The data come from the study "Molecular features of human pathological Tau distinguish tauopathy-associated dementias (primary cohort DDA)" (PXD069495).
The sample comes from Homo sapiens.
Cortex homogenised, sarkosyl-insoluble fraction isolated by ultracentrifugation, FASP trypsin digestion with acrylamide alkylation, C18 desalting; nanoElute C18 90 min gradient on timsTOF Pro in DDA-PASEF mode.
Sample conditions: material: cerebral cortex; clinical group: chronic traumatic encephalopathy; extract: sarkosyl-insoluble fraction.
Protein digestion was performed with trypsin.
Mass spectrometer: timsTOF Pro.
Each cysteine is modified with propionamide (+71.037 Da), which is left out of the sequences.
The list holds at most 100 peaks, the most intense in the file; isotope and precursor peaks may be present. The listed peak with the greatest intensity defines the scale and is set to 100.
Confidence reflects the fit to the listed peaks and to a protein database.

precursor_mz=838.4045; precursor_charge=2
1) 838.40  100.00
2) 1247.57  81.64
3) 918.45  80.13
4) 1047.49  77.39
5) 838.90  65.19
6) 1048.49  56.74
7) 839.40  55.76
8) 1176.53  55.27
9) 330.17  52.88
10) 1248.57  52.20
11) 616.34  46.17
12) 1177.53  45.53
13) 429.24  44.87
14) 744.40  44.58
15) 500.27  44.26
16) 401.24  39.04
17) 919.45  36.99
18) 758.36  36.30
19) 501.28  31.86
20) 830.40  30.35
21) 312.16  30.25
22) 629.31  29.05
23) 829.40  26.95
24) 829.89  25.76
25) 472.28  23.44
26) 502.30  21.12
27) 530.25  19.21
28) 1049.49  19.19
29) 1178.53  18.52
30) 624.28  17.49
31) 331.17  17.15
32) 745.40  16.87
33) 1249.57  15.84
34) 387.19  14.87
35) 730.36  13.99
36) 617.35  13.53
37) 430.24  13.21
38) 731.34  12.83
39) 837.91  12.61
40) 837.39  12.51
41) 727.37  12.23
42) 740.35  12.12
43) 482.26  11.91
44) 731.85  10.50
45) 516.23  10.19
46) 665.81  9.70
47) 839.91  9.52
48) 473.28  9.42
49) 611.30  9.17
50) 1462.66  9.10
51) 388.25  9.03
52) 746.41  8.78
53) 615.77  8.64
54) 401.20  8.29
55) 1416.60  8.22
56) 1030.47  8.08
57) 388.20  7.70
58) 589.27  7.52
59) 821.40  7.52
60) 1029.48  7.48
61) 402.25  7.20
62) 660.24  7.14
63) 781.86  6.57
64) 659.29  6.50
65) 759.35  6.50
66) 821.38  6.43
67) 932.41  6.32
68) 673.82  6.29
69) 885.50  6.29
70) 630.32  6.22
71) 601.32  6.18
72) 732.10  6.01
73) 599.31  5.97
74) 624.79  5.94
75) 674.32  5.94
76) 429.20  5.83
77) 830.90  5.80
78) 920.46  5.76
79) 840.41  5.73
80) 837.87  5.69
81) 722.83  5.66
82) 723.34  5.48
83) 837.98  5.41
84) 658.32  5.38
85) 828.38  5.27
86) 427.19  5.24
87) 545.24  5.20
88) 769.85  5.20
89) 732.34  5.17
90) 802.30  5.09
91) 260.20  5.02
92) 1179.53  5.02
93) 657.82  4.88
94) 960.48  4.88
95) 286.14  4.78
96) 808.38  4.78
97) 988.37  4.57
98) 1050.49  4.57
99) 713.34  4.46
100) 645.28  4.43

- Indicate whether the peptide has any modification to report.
  Nope.

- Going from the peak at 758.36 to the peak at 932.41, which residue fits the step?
  The gap comes to 174.05. The residue that fits is cysteine (C) with propionamide, residue mass 174.05.

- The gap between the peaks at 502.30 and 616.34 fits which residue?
  Gap 114.04: asparagine (N), residue mass 114.04.

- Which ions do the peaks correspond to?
  y2 +LK 260.20, y3 +Q 388.25, y4 +N 502.30, y5 +N 616.34, y6 +Q 744.40, y7 +C 918.45, y8 +E 1047.49, y9 +E 1176.53, y10 +A 1247.57, y10^2 624.28, y11^2 +V 673.82, y12^2 +D 731.34, y13^2 +T 781.86, b3 +LTD 330.17, b4 +V 429.24, b5 +A 500.27, b6 +E 629.31, b7 +E 758.36, b8 +C 932.41, b12 1416.60, y5-17 599.31, y6-17 727.37, y8-18 1029.48, y8-17 1030.47, y10-17^2 615.77, y12-17^2 722.83, b3-18 312.16, b5-18 482.26, b6-18 611.30, b7-18 740.35, a4 401.24, a5 472.28, a6 601.32, a7 730.36, precursor-18^2 829.40, precursor^2 838.40, internal-DVA 286.14, b3+i 331.17, a4+i 402.25, b4+i 430.24, a5+i 473.28, y5+i 617.35, y10^2+i 624.79, b6+i 630.32, y11^2+i 674.32, y12-17^2+i 723.34, y12^2+i 731.85, y6+i 745.40, y6+2i 746.41, y7+i 919.45, y7+2i 920.46, y8+i 1048.49, y8+2i 1049.49, y8+3i 1050.49, y9+i 1177.53, y9+2i 1178.53, y9+3i 1179.53, y10+i 1248.57, y10+2i 1249.57

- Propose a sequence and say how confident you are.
  #1 LTDVAEECQNNQLK	99%